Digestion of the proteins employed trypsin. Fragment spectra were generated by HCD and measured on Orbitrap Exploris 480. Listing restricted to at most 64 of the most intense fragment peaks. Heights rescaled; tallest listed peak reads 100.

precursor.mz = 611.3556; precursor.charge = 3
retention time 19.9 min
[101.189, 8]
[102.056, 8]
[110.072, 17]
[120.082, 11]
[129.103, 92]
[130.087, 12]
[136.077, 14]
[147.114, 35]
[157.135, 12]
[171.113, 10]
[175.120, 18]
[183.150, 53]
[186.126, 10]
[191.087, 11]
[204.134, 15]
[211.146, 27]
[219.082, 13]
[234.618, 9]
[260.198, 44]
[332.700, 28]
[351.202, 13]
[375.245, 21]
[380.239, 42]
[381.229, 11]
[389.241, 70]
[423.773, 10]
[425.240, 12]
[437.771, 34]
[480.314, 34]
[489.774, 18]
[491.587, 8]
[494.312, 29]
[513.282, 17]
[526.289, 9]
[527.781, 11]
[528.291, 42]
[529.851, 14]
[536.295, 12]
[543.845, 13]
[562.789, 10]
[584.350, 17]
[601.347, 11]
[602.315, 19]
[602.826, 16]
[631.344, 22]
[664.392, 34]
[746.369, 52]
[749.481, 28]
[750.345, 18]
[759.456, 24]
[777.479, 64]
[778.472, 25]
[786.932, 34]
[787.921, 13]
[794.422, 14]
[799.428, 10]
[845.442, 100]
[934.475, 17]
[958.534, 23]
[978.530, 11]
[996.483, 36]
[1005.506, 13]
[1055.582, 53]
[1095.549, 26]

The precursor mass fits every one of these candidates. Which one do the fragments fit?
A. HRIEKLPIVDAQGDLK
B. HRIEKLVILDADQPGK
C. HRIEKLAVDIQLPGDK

A = HRIEKLPIVDAQGDLK.

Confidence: very strong
Marked peaks:
ion	m/z
imm E	102.056
imm H	110.072
y1-H2O	129.103
y1-NH3	130.087
y1	147.114
internal LP-CO	183.150
internal LP	211.146
y2	260.198
b5 2+	332.700
b6-H2O 2+	380.239
b6 2+	389.241
internal PIVD	425.240
b7 2+	437.771
b8 2+	494.312
y10 2+	528.291
b4	536.295
b9 2+	543.845
y6	631.344
b5	664.392
y7	746.369
a6	749.481
b6-H2O	759.456
b6	777.479
b14 2+	786.932
y8	845.442
y9	958.534
y10	1055.582